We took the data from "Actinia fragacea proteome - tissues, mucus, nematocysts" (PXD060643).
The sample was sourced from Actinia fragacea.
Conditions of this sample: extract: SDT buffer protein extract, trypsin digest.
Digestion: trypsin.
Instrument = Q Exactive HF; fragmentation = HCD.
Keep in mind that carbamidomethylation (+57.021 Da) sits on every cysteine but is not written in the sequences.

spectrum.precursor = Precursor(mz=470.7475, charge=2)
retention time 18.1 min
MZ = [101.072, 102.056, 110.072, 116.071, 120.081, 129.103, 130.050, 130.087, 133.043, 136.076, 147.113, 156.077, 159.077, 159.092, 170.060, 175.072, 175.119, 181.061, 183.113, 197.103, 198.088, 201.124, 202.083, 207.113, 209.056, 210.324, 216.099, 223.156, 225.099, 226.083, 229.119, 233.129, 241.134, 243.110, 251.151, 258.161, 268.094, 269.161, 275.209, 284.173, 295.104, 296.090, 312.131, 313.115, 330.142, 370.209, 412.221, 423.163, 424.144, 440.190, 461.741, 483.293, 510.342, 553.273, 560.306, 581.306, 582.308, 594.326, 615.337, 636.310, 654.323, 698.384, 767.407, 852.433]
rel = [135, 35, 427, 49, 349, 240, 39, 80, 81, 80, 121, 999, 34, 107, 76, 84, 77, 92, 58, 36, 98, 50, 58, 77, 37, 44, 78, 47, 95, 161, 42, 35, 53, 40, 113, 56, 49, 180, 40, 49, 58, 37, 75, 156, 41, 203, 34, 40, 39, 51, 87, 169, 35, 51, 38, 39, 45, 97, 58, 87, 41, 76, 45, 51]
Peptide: QNSQLTLH (firm)
Calculated monoisotopic mass: 939.4774 Da; Error: +3.2 ppm; Share of listed intensity explained: 56%; Cleavages seen: 6 of 7; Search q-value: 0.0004; Cleavage: one end was not made by the enzyme; Residues whose order the peaks leave open: Q1-N2
Fragment annotation: [(101.072, "a1"), (110.072, "imm. H"), (156.077, "y1"), (198.088, "int SQ-H2O"), (202.083, "int NS"), (216.099, "int SQ"), (225.099, "b2-H2O"), (226.083, "b2-NH3"), (243.110, "b2"), (251.151, "y2-H2O"), (269.161, "y2"), (312.131, "b3-H2O"), (313.115, "b3-NH3"), (330.142, "b3"), (370.209, "y3"), (440.190, "b4-H2O"), (461.741, "precursor-H2O 2+"), (483.293, "y4"), (553.273, "b5-H2O"), (594.326, "y5-NH3"), (654.323, "b6-H2O"), (698.384, "y6"), (767.407, "b7-H2O")]